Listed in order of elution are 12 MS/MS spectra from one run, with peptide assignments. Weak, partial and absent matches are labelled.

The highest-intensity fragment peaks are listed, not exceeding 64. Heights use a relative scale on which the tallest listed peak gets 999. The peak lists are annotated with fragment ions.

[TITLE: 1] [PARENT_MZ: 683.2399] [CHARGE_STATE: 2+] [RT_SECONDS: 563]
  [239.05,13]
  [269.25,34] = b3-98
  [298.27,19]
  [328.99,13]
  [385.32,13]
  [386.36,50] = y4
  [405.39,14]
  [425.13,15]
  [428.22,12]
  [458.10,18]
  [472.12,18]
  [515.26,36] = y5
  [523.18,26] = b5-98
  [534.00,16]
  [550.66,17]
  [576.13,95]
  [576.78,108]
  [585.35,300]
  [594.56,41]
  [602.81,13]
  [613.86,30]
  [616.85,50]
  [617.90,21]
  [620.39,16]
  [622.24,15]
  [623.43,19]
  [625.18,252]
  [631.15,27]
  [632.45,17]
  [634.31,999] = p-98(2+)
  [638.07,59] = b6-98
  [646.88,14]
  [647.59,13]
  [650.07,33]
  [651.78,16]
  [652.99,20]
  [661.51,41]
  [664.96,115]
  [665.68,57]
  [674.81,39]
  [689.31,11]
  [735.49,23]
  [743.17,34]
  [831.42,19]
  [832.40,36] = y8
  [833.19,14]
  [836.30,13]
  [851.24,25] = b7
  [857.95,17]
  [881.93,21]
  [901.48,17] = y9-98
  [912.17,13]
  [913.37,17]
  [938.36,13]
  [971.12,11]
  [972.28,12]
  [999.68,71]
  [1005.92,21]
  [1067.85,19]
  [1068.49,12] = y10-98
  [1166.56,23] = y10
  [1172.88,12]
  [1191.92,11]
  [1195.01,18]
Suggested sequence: KAS(+79.97)S(+79.97)SDDEGGPR, tentative, 55% or KAS(+79.97)SS(+79.97)DDEGGPR, tentative, 40%
Localization is not certain.
From protein: A-kinase anchor protein 12 (Akap12, Q9WTQ5)

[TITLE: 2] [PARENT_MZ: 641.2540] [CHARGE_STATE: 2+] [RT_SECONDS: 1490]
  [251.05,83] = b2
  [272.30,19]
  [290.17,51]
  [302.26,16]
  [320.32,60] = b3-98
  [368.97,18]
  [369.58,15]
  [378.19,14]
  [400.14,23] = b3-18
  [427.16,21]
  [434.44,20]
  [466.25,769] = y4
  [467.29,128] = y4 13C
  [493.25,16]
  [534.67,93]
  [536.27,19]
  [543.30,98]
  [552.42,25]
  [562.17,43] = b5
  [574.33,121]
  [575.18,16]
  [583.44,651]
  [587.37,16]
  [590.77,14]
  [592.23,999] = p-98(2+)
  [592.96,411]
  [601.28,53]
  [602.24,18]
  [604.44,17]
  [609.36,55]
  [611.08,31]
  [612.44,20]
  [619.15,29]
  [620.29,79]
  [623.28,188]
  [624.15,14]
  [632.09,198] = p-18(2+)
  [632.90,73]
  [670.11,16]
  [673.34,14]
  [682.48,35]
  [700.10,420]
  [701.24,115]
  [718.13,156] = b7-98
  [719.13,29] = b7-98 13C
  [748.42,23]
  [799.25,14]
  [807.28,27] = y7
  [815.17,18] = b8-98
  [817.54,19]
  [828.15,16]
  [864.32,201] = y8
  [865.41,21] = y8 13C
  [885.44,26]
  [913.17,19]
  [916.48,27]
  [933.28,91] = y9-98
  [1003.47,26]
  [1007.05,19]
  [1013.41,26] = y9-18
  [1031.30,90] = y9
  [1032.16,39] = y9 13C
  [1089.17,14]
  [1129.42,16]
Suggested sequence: HLS(+79.97)GSSS(+79.97)PPPR, fairly confident, 85% or HLS(+79.97)GSS(+79.97)SPPPR, doubtful, 10%
Localization is not certain.
Elemental formula: C47H78N16O22P2
Calculated monoisotopic mass: 1280.4952 Da
Backbone bonds with an ion: 5 of 10
From protein: Pleckstrin homology domain-containing family A member 7 (Plekha7, Q3UIL6)

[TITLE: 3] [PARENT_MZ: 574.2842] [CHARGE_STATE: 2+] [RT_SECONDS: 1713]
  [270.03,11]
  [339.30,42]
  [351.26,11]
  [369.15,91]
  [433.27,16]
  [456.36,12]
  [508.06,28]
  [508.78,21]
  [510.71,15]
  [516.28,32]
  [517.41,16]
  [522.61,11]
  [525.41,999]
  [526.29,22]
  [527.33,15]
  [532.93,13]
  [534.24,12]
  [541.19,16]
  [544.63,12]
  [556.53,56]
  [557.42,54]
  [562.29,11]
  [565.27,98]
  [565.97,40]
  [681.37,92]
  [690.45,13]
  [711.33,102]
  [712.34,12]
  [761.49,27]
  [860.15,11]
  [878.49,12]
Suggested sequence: unknown

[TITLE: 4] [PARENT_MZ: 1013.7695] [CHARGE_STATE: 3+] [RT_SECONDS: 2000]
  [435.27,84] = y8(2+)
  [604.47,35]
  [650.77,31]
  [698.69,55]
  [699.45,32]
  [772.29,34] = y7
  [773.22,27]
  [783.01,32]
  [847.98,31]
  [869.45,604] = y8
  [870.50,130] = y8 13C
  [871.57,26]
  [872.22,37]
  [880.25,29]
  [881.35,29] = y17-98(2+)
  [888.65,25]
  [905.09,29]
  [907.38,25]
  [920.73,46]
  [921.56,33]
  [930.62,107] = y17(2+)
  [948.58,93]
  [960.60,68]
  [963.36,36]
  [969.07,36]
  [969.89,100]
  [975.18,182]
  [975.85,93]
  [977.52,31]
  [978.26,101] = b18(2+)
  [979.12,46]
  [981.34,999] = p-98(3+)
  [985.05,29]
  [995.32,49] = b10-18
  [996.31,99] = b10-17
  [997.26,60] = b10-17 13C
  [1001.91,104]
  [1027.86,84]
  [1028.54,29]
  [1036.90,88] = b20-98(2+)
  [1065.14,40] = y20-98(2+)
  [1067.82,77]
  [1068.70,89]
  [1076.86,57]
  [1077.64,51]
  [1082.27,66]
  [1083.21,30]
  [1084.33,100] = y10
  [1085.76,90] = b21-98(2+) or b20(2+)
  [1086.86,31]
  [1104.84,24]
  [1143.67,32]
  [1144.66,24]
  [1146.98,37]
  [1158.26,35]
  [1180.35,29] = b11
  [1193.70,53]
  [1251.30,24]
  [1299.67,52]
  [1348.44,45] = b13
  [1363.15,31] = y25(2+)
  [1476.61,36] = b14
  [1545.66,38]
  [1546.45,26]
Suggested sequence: AKDQPDGTSLS(+79.97)PAQS(+79.97)PSQSQPPAAC(+57.02)TPR, tentative, 40% or AKDQPDGTS(+79.97)LSPAQS(+79.97)PSQSQPPAAC(+57.02)TPR, tentative, 40% or AKDQPDGT(+79.97)SLSPAQS(+79.97)PSQSQPPAAC(+57.02)TPR, doubtful, 10%
Localization is not certain.

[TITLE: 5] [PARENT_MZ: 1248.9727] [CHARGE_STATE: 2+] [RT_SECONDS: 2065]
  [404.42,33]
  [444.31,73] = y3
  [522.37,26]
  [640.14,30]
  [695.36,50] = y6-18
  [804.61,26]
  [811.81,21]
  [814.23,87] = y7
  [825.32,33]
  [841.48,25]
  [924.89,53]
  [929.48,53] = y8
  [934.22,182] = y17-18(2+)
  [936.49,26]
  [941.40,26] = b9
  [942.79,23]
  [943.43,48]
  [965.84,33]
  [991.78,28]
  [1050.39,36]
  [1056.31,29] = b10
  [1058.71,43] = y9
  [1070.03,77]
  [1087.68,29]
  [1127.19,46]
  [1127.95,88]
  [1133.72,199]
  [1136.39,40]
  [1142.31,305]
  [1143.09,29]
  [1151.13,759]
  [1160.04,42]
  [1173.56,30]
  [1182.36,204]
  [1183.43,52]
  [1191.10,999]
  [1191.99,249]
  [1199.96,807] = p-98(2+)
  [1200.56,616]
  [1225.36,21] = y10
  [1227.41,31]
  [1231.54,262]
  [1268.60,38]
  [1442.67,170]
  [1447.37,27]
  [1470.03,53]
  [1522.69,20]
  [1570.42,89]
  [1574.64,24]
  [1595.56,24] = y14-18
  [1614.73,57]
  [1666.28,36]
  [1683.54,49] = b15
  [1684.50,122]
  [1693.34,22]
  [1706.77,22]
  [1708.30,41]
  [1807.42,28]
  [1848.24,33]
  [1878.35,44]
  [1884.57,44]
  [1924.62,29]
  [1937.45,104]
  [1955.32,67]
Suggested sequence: NESS(+79.97)DSALGDSES(+79.97)EDTGPDIRR, doubtful, 25% or NES(+79.97)SDSALGDSES(+79.97)EDTGPDIRR, doubtful, 20% or NESS(+79.97)DSALGDS(+79.97)ESEDTGPDIRR, doubtful, 20% or NES(+79.97)SDSALGDS(+79.97)ESEDTGPDIRR, doubtful, 20%
Localization is not certain.

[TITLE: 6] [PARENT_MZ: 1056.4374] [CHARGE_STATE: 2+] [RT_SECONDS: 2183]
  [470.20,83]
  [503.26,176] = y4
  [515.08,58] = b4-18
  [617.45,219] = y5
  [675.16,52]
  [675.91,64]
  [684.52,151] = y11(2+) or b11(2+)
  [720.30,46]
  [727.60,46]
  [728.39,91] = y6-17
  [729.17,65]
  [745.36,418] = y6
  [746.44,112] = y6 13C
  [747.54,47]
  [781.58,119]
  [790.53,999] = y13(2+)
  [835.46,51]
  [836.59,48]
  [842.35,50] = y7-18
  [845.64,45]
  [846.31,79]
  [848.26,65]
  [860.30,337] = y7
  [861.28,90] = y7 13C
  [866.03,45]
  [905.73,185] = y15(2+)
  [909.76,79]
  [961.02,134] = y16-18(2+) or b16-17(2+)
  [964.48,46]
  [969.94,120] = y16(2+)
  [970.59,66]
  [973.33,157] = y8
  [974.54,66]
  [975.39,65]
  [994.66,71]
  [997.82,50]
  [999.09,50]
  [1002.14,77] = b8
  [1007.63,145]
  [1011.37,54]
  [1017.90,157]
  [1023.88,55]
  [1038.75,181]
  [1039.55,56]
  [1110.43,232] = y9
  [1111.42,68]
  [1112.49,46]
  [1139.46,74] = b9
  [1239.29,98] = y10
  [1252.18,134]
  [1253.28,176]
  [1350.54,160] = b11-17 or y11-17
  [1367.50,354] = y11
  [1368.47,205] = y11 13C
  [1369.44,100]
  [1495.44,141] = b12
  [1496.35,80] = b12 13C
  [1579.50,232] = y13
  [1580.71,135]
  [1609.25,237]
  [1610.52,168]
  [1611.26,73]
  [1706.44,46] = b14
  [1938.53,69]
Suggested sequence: (+42.01)-METEPDQEHLDQNPC(+57.02)AR, confident, 99%
Elemental formula: C84H130N26O34S2
Calculated monoisotopic mass: 2110.8684 Da
Backbone bonds with an ion: 12 of 16
From protein: Vacuolar protein sorting-associated protein 8 homolog (Vps8, Q0P5W1)

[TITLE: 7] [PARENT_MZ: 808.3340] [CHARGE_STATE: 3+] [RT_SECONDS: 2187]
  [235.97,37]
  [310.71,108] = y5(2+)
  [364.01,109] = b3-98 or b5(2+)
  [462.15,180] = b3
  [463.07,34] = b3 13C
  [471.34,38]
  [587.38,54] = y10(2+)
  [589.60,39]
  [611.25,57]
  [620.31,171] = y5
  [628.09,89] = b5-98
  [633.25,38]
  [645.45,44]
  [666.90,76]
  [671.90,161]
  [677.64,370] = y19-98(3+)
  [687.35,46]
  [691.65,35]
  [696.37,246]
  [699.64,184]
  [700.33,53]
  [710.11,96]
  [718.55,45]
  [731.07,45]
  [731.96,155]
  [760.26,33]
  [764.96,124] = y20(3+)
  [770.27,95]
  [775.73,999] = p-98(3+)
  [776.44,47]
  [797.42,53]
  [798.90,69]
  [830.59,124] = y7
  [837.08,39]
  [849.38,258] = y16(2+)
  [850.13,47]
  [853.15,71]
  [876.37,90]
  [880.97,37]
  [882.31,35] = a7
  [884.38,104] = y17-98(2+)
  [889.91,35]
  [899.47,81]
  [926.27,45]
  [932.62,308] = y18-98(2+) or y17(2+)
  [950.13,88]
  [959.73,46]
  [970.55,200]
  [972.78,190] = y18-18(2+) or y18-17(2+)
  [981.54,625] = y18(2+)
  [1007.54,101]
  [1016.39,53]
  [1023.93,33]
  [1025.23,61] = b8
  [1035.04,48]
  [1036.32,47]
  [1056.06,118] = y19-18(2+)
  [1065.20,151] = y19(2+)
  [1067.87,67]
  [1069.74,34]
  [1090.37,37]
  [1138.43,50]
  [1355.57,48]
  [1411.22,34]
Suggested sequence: MYS(+79.97)PS(+79.97)PSDGPASQQPLPNHPR, leaning, 80% or MY(+79.97)SPS(+79.97)PSDGPASQQPLPNHPR, doubtful, 5%
Localization is not certain.
From protein: Protein transport protein Sec16A (Sec16a, E9QAT4)

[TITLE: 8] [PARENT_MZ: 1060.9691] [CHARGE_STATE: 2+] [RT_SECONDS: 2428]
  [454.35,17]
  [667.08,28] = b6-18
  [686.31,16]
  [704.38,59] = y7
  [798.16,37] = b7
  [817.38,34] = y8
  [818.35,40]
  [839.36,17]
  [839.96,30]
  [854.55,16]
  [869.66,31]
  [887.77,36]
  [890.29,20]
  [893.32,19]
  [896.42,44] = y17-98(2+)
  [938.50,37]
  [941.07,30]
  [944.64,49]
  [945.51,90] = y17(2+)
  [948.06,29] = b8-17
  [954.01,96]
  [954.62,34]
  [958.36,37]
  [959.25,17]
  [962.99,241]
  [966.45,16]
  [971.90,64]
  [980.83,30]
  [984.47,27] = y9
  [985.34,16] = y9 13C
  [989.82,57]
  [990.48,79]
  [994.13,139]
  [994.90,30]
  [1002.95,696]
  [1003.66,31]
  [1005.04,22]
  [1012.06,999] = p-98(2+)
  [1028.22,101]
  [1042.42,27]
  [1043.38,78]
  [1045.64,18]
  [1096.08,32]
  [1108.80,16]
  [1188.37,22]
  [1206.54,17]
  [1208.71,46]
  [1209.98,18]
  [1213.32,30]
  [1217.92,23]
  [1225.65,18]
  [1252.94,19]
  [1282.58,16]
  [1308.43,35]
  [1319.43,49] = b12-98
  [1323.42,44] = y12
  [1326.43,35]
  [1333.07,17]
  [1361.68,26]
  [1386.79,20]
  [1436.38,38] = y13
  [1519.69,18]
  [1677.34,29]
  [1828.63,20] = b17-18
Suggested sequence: AC(+57.02)PDLQLS(+79.97)ATS(+79.97)ISSGPTKK, leaning, 75% or AC(+57.02)PDLQLSAT(+79.97)S(+79.97)ISSGPTKK, doubtful, 5%
Localization is not certain.
From protein: Pericentriolar material 1 protein (Pcm1, Q9R0L6)

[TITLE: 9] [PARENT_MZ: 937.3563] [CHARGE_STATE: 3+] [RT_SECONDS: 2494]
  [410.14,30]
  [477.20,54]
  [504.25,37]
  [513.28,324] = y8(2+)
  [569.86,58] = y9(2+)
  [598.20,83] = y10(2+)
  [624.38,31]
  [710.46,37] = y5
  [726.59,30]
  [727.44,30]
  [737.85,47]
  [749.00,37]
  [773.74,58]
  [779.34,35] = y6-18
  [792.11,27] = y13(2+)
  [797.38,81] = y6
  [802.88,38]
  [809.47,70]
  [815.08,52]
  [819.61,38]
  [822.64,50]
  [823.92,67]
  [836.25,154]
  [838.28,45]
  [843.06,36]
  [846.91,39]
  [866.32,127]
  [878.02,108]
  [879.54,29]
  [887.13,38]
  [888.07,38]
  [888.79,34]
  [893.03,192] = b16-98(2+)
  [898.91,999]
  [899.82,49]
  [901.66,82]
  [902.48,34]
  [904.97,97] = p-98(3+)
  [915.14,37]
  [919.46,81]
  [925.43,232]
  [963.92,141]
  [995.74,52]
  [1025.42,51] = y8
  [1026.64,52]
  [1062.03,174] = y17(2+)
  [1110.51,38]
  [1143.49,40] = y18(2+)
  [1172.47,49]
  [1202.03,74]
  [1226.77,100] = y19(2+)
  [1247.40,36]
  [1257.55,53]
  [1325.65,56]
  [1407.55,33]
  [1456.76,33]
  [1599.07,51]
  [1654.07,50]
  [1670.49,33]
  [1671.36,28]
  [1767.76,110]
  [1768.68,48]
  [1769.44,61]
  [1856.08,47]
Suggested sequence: QASAS(+79.97)YDS(+79.97)EEEEEGLPMSYDEKR, doubtful, 35% or QAS(+79.97)ASYDS(+79.97)EEEEEGLPMSYDEKR, doubtful, 25% or QASAS(+79.97)Y(+79.97)DSEEEEEGLPMSYDEKR, doubtful, 15% or QAS(+79.97)AS(+79.97)YDSEEEEEGLPMSYDEKR, doubtful, 10%
Localization is not certain.
From protein: Bromodomain-containing protein 3 (Brd3, Q8K2F0)

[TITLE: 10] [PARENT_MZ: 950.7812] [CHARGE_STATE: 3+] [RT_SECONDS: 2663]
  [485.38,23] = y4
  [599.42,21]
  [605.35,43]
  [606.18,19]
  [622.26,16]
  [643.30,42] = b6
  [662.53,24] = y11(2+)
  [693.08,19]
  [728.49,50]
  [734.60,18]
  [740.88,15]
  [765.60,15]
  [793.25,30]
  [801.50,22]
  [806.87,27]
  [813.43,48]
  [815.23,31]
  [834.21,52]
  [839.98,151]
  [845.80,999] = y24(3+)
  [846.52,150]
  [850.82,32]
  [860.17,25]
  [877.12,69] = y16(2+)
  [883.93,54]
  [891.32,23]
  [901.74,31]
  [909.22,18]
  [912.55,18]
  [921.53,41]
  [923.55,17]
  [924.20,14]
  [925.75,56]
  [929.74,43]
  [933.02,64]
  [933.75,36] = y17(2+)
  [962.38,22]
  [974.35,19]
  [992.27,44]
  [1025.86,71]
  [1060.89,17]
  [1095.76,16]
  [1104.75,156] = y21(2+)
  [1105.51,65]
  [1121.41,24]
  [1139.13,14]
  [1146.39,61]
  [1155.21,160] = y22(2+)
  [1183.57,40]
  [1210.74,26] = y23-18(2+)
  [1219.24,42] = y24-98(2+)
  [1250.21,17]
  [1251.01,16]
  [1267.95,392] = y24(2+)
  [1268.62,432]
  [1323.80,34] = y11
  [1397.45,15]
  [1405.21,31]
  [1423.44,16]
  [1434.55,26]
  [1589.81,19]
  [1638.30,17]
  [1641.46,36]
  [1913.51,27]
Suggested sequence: DSLPETPTSGIGGSLDNPPS(+79.97)PEHPLQK, fairly confident, 90%
Elemental formula: C119H189N32O47P
Calculated monoisotopic mass: 2849.3120 Da
Backbone bonds with an ion: 7 of 26
From protein: Uncharacterized protein (Exoc3l2, Q9D431)

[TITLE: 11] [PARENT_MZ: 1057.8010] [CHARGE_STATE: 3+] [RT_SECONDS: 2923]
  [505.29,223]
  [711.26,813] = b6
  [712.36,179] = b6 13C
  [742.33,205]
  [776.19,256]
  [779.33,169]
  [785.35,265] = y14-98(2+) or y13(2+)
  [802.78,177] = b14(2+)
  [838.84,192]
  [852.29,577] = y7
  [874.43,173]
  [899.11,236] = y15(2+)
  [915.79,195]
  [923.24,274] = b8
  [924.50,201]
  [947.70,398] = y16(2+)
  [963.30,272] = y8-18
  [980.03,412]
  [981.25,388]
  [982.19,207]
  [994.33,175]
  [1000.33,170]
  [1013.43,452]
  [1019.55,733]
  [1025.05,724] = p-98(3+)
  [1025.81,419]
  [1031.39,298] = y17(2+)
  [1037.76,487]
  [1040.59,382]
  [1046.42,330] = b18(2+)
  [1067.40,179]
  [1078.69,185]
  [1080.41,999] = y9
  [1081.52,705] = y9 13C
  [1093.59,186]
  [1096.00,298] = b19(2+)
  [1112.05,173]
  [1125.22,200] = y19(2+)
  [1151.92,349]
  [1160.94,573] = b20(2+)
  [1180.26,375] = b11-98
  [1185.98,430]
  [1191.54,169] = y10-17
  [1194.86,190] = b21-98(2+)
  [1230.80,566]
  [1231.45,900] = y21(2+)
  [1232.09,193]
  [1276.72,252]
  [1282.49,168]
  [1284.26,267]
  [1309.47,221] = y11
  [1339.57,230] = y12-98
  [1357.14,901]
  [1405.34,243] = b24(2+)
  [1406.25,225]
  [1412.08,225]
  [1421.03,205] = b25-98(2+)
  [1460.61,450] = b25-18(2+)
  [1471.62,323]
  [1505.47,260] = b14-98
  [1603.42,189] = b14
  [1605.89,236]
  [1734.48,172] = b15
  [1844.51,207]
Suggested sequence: GHTQTWPDTSS(+79.97)PEVMQTQVES(+79.97)PLLQSK, leaning, 65% or GHTQTWPDTSS(+79.97)PEVMQTQVESPLLQS(+79.97)K, doubtful, 25%
Localization is not certain.
From protein: Serine/arginine repetitive matrix protein 2 (Srrm2, Q8BTI8)

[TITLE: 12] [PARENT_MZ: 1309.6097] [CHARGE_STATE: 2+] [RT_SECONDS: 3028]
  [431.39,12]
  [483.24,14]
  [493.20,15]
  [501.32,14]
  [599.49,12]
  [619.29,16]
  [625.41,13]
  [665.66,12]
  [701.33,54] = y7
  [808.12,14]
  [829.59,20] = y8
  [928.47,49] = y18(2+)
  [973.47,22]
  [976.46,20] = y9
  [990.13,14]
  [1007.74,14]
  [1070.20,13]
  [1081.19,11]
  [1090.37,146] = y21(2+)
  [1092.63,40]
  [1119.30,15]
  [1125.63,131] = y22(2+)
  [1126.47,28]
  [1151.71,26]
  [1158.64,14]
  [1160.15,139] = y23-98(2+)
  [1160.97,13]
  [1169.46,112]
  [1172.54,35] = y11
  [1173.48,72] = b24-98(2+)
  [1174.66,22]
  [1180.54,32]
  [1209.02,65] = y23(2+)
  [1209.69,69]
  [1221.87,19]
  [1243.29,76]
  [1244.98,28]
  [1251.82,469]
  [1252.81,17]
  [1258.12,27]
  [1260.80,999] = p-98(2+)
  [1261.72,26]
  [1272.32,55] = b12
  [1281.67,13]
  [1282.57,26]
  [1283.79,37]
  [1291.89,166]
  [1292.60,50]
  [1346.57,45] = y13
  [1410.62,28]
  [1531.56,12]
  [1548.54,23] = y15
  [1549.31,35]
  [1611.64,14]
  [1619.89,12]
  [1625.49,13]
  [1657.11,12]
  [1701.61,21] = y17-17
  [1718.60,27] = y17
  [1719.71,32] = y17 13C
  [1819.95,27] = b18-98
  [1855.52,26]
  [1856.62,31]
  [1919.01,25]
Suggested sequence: SNS(+79.97)APLIHGLSDSSPVFQAEAPSAR, leaning, 80% or S(+79.97)NSAPLIHGLSDSSPVFQAEAPSAR, doubtful, 20%
Localization is not certain.
From protein: P2R1A-PPP2R2A-interacting phosphatase regulator 1 (Pabir1, Q9DB52)

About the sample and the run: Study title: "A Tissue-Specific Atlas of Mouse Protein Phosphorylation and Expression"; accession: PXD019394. Species of origin: Mus musculus. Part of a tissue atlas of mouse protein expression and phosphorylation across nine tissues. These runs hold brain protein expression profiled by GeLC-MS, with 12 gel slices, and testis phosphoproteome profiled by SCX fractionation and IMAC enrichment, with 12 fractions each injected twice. Sample details: run type: fraction series; material: testis; extract: phosphopeptides, SCX-IMAC enrichment; fraction: 6. Proteolysis was carried out with trypsin. Spectra were acquired by CID fragmentation; the instrument was LTQ Orbitrap. Low-resolution MS/MS; allow 0.5 m/z on fragment masses.